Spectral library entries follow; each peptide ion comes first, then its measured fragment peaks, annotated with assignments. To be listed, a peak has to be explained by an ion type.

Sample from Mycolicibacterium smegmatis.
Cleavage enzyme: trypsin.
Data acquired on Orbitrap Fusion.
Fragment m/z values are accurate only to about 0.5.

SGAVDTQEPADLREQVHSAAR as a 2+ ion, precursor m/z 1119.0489
175.2 22 y1
216.1 7 b3
317.2 4 y3
404.1 5 y4
503.3 6 a6
531.3 4 b6
541.3 8 y5
575.0 9 y10-H2O++
584.0 78 y10++
642.4 14 b7-NH3
716.6 11 y13-H2O++
725.5 63 y13++
768.4 6 y7
788.4 9 b8
897.5 5 y8
904.6 100 y16++
1036.6 6 y9-NH3
1071.4 10 b11
1110.3 47 precursor-H2O++
1166.6 25 y10
1432.7 4 y13-NH3
Posterior probability: 99%

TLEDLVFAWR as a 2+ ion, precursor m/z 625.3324
159.1 2 immonium W
175.2 10 y1
187.2 100 a2
215.1 25 b2
344.2 8 b3
361.2 6 y2
415.2 3 y3-NH3
432.2 8 y3
433.2 2 y3 M+1
441.2 3 b4-H2O
459.2 5 b4
544.3 3 a5
562.3 3 y4-NH3
572.3 1 b5
579.3 29 y4
580.3 5 y4 M+1
678.4 25 y5
679.4 5 y5 M+1
791.5 20 y6
792.5 4 y6 M+1
906.5 24 y7
907.5 6 y7 M+1
1017.5 5 y8-H2O
1035.5 52 y8
1036.5 17 y8 M+1
Posterior probability: 99%

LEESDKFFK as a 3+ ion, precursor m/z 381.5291
120.2 24 immonium F
129.1 100 y1-H2O
147.1 37 y1
215.1 19 a2
243.1 7 b2
294.2 22 y2
386.3 7 y6++
441.3 18 y3
569.3 8 y4
771.3 9 y6
Posterior probability: 99%

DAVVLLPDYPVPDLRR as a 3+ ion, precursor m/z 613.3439
136.1 3 immonium Y
157.1 3 y1-H2O
159.0 14 a2
175.1 12 y1
187.1 33 b2
258.2 5 a3
286.1 33 b3
385.2 11 b4
444.3 12 y3
498.3 4 b5
508.5 100 y8++
565.7 7 y9++
639.4 6 y5-NH3
656.3 14 y5
670.9 25 y11++
727.5 28 y12++
754.4 3 b14++
755.4 5 y6
777.1 33 y13++
835.5 8 y7-NH3
852.5 9 y7
1209.7 4 y10-H2O
1227.6 4 y10
Posterior probability: 99%

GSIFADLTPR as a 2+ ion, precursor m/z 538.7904
120.2 7 immonium F
145.0 5 b2
175.1 21 y1
230.1 6 a3
240.1 37 b3-H2O
255.2 19 y2-NH3
272.2 29 y2
373.3 14 y3
468.3 6 y4-H2O
486.2 47 y4
487.2 11 y4 M+1
529.7 9 precursor-H2O++
601.3 49 y5
602.3 10 y5 M+1
672.4 73 y6
673.3 20 y6 M+1
819.4 100 y7
820.4 16 y7 M+1
932.6 10 y8
Posterior probability: 99%